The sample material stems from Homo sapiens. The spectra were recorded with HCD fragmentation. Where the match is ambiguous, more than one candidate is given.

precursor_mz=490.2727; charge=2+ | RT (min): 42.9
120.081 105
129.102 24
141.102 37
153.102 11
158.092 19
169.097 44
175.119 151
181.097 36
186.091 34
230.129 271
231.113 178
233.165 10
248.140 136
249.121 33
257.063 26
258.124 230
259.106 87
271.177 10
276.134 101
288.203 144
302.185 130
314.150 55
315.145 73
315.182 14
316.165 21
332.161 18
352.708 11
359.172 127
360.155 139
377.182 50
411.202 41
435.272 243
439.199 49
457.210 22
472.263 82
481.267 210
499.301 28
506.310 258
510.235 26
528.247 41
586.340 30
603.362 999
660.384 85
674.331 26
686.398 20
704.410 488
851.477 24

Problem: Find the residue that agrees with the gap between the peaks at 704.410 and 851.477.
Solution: Between the peaks lies a gap of 147.067, matching phenylalanine (F), for which the residue mass is 147.068.

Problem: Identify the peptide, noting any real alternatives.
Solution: QFTPAFLR
Conf.: 0.99

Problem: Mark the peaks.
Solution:
- 603.36: y5
- 704.41: y6
- 506.31: y4
- 435.27: y3
- 258.12: b2-H2O
- 481.27: precursor-H2O(2+)
- 231.11: int. FT-H2O
- 175.12: y1
- 288.20: y2
- 360.16: b3-NH3
- 248.14: a2
- 302.19: y5(2+)
- 359.17: b3-H2O
- 120.08: imm. F
- 276.13: b2
- 259.11: b2-NH3
- 377.18: b3
- 169.10: int. PA
- 528.25: b5-NH3
- 141.10: int. PA-CO
- 249.12: int. FT
- 586.34: y5-NH3
- 674.33: b6-H2O
- 851.48: y7
- 457.21: b4-NH3
- 316.17: int. PAF
- 686.40: y6-H2O
- 158.09: y1-NH3
- 352.71: y6(2+)
- 271.18: y2-NH3

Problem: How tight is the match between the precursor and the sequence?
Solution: The m/z should be 490.2716 in theory, so the error is +2.2 ppm.